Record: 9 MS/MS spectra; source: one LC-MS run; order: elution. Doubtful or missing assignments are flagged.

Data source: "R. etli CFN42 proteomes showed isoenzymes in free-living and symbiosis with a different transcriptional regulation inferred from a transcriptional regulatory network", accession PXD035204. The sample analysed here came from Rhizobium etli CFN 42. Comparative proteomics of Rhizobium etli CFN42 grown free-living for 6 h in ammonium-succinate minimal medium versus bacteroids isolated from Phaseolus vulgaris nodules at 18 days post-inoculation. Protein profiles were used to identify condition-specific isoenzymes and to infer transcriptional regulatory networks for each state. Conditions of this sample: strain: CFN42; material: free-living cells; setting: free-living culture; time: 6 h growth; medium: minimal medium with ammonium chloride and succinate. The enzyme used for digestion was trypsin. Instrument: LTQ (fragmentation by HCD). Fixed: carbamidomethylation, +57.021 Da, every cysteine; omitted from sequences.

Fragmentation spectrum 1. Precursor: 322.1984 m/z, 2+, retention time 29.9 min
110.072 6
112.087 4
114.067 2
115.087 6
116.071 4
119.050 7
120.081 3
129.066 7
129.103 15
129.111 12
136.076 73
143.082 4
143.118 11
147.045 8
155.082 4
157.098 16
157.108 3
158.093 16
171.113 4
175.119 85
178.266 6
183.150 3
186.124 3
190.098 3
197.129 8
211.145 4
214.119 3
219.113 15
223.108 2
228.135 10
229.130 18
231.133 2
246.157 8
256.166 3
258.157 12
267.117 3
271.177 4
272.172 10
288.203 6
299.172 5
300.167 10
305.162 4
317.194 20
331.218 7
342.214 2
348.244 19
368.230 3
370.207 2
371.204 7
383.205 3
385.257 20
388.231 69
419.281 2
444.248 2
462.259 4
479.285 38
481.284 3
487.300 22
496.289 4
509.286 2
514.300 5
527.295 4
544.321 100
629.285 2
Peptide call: VGVAAAR
Assignment confidence: 95%
Next best: none
What each peak is:
immonium R-NH3 112.09
int(AA-CO) 115.09
a_2 129.10
int(AA) 143.08
int(VA-CO) 143.12
b_2 157.10
y_1-H2O 157.11
y_1-NH3 158.09
int(VA) 171.11
y_1 175.12
int(AAA) 214.12
int(GVA) 228.14
y_2-NH3 229.13
y_2 246.16
b_3 256.17
int(GVAA) 299.17
y_3-NH3 300.17
y_3 317.19
y_4-NH3 371.20
y_4 388.23
y_5 487.30
y_6-NH3 527.30
y_6 544.32

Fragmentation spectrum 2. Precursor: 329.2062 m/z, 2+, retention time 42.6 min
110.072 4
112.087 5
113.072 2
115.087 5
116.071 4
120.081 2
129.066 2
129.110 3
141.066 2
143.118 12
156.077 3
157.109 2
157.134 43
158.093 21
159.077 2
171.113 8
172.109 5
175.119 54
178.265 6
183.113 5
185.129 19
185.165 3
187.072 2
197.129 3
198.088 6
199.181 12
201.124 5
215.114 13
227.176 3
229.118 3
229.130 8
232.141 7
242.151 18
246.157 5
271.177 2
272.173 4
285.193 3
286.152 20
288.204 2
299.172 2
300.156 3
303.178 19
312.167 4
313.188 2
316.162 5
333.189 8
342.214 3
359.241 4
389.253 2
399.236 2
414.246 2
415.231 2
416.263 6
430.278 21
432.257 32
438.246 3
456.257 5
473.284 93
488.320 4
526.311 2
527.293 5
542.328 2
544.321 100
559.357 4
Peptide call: IAGLAGR
Assignment confidence: 95%
Next best: none
What each peak is:
immonium R-NH3 112.09
int(AG) 129.07
int(GL-CO) 143.12
y_1-H2O 157.11
a_2 157.13
y_1-NH3 158.09
int(GL) 171.11
y_1 175.12
b_2 185.13
y_2-NH3 215.11
y_2 232.14
b_3 242.15
y_3-NH3 286.15
int(GLAG) 299.17
y_3 303.18
int(AGLA) 313.19
y_4-NH3 399.24
y_4 416.26
y_5-NH3 456.26
y_5 473.28
y_6-NH3 527.29
y_6 544.32

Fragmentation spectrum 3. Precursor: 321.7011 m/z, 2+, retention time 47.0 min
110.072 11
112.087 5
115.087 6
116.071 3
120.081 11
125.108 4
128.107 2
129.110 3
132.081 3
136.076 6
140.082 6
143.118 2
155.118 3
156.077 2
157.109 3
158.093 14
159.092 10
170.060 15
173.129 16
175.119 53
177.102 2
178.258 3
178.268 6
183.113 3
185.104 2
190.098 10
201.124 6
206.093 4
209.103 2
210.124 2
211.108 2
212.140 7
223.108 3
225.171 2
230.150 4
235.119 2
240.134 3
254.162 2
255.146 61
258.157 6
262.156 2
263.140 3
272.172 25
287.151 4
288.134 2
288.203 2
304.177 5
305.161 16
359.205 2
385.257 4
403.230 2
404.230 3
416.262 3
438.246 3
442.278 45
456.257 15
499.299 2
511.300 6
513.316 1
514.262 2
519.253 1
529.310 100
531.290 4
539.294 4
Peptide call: unidentified

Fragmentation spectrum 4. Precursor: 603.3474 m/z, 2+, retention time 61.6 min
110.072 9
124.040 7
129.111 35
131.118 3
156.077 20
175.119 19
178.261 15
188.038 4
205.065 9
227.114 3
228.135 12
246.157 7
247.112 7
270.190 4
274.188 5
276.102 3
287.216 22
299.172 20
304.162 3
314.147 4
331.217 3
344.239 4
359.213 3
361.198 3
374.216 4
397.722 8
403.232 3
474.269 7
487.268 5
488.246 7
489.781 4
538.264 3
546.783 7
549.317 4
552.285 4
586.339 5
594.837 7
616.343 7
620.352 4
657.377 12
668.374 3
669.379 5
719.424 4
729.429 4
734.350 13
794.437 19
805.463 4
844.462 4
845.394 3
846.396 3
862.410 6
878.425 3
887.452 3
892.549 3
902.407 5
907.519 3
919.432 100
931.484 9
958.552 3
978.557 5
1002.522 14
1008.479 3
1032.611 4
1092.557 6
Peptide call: no peptide assigned

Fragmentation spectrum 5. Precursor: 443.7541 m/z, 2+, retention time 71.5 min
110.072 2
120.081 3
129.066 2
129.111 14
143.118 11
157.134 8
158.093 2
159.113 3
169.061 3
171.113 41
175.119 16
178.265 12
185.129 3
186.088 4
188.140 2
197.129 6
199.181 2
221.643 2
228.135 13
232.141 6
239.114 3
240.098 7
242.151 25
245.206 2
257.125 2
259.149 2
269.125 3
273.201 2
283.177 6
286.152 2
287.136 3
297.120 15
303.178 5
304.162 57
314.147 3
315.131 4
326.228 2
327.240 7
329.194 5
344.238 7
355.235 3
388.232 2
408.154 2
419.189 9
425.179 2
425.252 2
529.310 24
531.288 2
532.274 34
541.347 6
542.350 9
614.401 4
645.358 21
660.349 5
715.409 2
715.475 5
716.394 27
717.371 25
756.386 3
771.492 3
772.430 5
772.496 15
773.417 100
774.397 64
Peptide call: AGLIDEIR
Assignment confidence: 35%
Next best: none
What each peak is:
b_2 129.07
y_1-NH3 158.09
y_1 175.12
b_3 242.15
a_4 327.24
b_4 355.24
y_4 532.27
y_5 645.36
Probable second peptide in the scan: LGGMSPLGR, 2+, precursor 444.24. Ions: b_2 171.11, b_3 228.14, y_2 232.14, y_5 529.31, y_6 660.35, y_7 717.37, y_8 774.40

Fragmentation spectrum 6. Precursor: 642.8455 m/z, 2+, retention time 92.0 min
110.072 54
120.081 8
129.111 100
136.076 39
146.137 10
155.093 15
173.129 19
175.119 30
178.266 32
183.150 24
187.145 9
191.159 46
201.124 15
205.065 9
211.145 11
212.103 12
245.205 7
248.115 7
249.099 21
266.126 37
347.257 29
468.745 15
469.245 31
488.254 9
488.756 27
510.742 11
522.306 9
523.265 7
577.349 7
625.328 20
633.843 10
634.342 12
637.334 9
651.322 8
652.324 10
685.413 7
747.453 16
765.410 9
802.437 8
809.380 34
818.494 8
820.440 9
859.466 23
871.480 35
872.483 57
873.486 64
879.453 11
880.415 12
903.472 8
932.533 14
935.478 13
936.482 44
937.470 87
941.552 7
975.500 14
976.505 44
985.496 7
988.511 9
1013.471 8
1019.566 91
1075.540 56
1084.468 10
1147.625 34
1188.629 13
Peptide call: HQSNAGLAALFR
Assignment confidence: 98%
Next best: none
What each peak is:
immonium H 110.07
immonium F 120.08
y_1 175.12
b_2-H2O 248.12
b_2-NH3 249.10
b_2 266.13
y_5 577.35
p-H2O^2 633.84
p-H2O^2 isotope 634.34
y_7 747.45
y_8 818.49
y_9 932.53
y_10 1019.57
y_11 1147.63

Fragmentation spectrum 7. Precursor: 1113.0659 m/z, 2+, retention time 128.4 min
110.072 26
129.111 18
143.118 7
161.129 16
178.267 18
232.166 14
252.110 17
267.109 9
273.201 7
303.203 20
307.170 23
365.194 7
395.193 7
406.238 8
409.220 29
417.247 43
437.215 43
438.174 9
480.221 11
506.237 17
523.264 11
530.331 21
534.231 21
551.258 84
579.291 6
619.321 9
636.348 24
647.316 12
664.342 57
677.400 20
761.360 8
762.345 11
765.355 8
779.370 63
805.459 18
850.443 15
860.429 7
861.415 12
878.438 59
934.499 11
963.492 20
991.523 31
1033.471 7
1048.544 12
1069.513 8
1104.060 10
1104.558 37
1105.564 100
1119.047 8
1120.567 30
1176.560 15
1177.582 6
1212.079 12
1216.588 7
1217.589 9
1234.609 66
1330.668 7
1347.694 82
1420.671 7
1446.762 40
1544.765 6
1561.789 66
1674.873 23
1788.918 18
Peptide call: not identified

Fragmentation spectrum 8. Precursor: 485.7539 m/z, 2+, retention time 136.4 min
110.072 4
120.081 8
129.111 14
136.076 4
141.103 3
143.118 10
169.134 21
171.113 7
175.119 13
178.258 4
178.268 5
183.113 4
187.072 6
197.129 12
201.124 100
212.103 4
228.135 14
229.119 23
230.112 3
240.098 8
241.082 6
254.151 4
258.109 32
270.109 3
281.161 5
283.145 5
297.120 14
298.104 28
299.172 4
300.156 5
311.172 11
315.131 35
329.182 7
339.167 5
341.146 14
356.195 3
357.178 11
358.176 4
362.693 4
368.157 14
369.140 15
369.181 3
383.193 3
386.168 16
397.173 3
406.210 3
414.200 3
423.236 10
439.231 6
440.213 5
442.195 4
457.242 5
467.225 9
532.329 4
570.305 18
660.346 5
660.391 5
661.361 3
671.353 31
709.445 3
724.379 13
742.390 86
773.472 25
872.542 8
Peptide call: DIATFFTR
Assignment confidence: 90%
Next best: none
What each peak is:
immonium F 120.08
y_1 175.12
a_2 201.12
b_2 229.12
b_3 300.16
y_6-H2O^2 362.69
b_4-H2O 383.19
y_3-NH3 406.21
y_3 423.24
y_4 570.31
y_5 671.35
y_6-H2O 724.38
y_6 742.39

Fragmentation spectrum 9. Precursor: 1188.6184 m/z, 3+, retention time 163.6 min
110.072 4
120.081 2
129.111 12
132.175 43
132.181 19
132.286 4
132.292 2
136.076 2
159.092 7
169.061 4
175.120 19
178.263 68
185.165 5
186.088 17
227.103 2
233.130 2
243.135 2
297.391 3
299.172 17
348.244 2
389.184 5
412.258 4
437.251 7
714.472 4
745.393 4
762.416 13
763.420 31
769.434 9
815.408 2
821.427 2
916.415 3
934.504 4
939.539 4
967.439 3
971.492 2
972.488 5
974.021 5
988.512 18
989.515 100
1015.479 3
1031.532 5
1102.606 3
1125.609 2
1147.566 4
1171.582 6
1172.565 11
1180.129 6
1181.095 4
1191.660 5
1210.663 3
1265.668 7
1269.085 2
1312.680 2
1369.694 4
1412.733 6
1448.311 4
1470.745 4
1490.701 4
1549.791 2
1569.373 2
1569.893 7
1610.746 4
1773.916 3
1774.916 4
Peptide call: unassigned